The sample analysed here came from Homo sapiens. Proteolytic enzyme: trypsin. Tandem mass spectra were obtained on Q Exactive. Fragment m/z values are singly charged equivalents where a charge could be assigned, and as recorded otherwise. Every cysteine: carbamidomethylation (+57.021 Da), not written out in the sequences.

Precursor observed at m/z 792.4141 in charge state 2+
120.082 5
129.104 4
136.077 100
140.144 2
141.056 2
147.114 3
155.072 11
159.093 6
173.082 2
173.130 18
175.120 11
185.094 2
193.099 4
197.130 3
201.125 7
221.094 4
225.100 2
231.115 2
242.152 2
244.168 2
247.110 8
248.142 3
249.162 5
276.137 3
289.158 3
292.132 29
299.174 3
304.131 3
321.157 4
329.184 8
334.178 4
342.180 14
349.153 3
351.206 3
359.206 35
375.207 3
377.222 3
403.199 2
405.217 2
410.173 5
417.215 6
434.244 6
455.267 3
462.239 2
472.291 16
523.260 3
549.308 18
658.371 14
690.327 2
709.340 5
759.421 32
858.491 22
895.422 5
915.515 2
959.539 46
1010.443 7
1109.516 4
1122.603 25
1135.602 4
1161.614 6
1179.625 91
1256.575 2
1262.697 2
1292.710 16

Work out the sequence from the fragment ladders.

Precursor at m/z 792.4141 and 2+, hence neutral mass 1582.814 Da.

With water plus a proton (19.018) as the starting point, the y ladder from the C-terminus reads:
y1 175.120: +156.102 = R
y3 359.206: +184.086 = perhaps P + S (order unknown)
y4 472.291: +113.085 = L/I
y5 658.371: +186.080 = W
y6 759.421: +101.050 = T
y7 858.491: +99.070 = V
y8 959.539: +101.048 = T
y9 1122.603: +163.064 = Y
y10 1179.625: +57.022 = G
y11 1292.710: +113.085 = L/I
Delta mass, final y ion to intact peptide (MH+): 291.11 = perhaps Q + Y (order unknown)

We read the b series from the N-terminus, starting from a proton (1.007):
b? 292.132: +291.125 = perhaps Q + Y (order unknown)
b? 405.217: +113.085 = L/I
b? 462.239: +57.022 = G

So far the sequence reads {291.125}LGYTVTWL{184.086}R, with masses in place of the unread parts. L = Leu or Ile.

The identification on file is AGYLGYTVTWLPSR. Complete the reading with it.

- AGY: calculated 291.122, observed 291.125
- PS: calculated 184.085, observed 184.086
The whole peptide comes to 1582.814 Da, against 1582.814 measured.

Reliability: 99%
Fragment assignments: 175.12 is y1 | 359.21 is y3 | 472.29 is y4 | 658.37 is y5 | 759.42 is y6 | 858.49 is y7 | 959.54 is y8 | 1122.60 is y9 | 1179.63 is y10 | 1292.71 is y11 | 292.13 is b3 | 405.22 is b4 | 462.24 is b5 | 342.18 is y3-NH3 | 455.27 is y4-NH3 | 1161.61 is y10-H2O | 377.22 is a4 | 434.24 is a5 | 173.13 is internal-TV-CO | 185.09 is internal-PS | 193.10 is internal-GY-CO | 201.13 is internal-TV | 221.09 is internal-GY | 334.18 is internal-GYL | 136.08 is Y immonium | 159.09 is W immonium